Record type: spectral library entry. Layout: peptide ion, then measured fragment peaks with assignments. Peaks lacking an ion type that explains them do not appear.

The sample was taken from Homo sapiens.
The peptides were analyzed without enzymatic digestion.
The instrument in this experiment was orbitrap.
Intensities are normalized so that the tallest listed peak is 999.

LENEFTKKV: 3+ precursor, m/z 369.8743
peak(84.045, 100) (Imm-E-18)
peak(84.081, 320) (Imm-K-17)
peak(86.097, 999) (Imm-L/I)
peak(87.056, 22) (Imm-N)
peak(101.108, 14) (Imm-K)
peak(102.056, 174) (Imm-E)
peak(118.087, 111) (y1)
peak(120.081, 227) (Imm-F)
peak(215.140, 134) (a2)
peak(229.155, 33) (y2-17)
peak(243.135, 32) (b2)
peak(246.182, 197) (y2)
peak(367.217, 42) (y6-18^2)
peak(374.278, 37) (y3)
peak(423.213, 22) (b7-17^2)
peak(424.733, 35) (y7-17^2)
peak(433.250, 51) (y7^2)
peak(475.327, 43) (y4)
peak(622.394, 92) (y5)
peak(733.422, 15) (y6-18)
peak(751.440, 38) (y6)
peak(976.512, 246) (y8-18)
peak(994.521, 128) (y8)
Match probability: 99%

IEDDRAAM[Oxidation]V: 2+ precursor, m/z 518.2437
peak(72.080, 188) (Imm-V)
peak(84.045, 74) (Imm-E-18)
peak(86.097, 999) (Imm-L/I)
peak(102.056, 124) (Imm-E)
peak(118.087, 61) (y1)
peak(201.123, 55) (y2-64)
peak(215.140, 263) (a2)
peak(243.134, 133) (b2)
peak(265.123, 34) (y2)
peak(343.174, 18) (int. DRA)
peak(386.183, 23) (b7^2)
peak(388.176, 15) (y7-18^2)
peak(407.196, 16) (y4)
peak(563.297, 16) (y5)
peak(614.328, 24) (y6-64)
peak(629.291, 21) (b5)
peak(678.325, 66) (y6)
peak(729.352, 179) (y7-64)
peak(743.373, 24) (a7)
peak(771.363, 86) (b7)
peak(793.351, 334) (y7)
peak(858.399, 135) (y8-64)
peak(904.378, 21) (y8-18)
peak(918.405, 19) (b8)
peak(922.400, 144) (y8)
Match probability: 99%